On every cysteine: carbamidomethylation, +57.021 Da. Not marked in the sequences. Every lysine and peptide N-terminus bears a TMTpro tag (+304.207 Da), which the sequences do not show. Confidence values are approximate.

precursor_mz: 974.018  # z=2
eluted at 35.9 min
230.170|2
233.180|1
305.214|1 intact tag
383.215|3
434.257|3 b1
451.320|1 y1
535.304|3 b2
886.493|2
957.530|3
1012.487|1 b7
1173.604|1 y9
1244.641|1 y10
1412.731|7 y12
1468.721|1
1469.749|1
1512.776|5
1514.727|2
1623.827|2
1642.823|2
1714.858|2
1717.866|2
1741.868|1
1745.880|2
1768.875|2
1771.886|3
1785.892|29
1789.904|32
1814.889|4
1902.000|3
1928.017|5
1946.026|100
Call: ETPAASEAPSSAAK with a sodium ion in place of a proton (+21.982 Da); the site is not settled
Estimated probability: 0.40
Lower-ranked matches: something else (0.60)
Observed mass: 1946.021 Da

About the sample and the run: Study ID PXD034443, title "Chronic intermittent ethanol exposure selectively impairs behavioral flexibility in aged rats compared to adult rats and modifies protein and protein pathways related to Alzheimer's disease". The specimen is from Rattus norvegicus. Proteolysis: trypsin. The mass spectrometer used for acquisition was Q Exactive HF.